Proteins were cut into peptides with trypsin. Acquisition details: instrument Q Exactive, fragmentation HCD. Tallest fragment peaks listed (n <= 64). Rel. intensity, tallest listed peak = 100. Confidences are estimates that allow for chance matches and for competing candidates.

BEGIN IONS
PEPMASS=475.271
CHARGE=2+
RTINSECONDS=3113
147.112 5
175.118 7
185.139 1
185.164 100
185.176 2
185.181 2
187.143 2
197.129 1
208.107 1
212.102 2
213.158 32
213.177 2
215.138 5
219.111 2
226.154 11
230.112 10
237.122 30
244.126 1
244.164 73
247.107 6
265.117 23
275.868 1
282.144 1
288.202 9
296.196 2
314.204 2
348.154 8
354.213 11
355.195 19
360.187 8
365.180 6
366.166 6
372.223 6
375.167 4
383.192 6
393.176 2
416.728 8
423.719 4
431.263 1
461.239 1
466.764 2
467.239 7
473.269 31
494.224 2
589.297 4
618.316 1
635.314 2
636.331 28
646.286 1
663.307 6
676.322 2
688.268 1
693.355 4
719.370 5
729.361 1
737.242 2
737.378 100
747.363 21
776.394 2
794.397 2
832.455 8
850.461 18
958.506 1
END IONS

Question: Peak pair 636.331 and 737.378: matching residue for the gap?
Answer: Measured gap 101.047 versus residue mass 101.048: a match to threonine (T).

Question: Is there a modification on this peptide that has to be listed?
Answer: No, none to report.

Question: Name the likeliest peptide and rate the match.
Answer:
- VLTYTQPK - 0.99

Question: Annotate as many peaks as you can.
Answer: 185.16 (a(2)); 737.38 (y(6)); 244.16 (y(2)); 213.16 (b(2)); 473.27 (y(4)); 237.12 (int TY-CO); 636.33 (y(5)); 265.12 (int TY); 355.20 (y(3)-NH3); 850.46 (y(7)); 226.15 (y(2)-H2O); 354.21 (y(3)-H2O); 230.11 (int TQ); 832.46 (y(7)-H2O); 416.73 (y(7)-H2O²⁺); 348.15 (int TYT-H2O); 360.19 (y(6)-H2O²⁺); 366.17 (int TYT); 372.22 (y(3)); 247.11 (int TY-H2O); 147.11 (y(1)); 215.14 (int LT); 719.37 (y(6)-H2O); 375.17 (int YTQ-H2O); 494.22 (int TYTQ); 187.14 (int LT-CO); 393.18 (int YTQ); 296.20 (b(3)-H2O); 314.20 (b(3)); 212.10 (int TQ-H2O); 618.32 (y(5)-H2O); 197.13 (int LT-H2O)

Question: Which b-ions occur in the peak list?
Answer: b2 and b3.

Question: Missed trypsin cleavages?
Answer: Missed sites: 0.

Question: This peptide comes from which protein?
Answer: Large ribosomal subunit protein uL3 (rpl3p, R9T8W8, Methanomassiliicoccus intestinalis), residues 139 to 146.